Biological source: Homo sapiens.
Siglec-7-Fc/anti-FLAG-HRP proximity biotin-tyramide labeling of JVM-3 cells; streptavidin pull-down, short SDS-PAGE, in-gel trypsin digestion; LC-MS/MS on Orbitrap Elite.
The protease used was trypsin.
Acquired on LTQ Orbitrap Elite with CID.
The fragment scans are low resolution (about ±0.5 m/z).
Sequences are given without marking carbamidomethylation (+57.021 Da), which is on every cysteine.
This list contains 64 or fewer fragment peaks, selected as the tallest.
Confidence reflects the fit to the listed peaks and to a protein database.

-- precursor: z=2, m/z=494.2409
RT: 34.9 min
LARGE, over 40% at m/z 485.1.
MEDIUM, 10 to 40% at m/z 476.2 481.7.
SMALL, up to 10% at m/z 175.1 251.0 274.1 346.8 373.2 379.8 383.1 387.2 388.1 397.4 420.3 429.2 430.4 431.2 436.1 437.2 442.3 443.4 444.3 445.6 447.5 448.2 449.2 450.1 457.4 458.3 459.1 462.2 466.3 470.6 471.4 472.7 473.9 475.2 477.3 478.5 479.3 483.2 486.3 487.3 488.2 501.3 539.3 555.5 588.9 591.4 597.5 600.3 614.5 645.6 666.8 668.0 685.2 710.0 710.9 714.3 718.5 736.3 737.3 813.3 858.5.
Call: (fo)-DDEVQVVR
Confidence in the match: 85%
Modified residues: formylation on the N-terminus | Error: +0.4 ppm | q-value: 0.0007
Fragment matches: 175.1 = y1 | 274.1 = y2 | 373.2 = y3 | 501.3 = y4 | 600.3 = y5 | 388.1 = b3 | 487.3 = b4 | 714.3 = b6 | 813.3 = b7 | 459.1 = a4 | 485.1 = parent-H2O++ | 488.2 = b4 isotope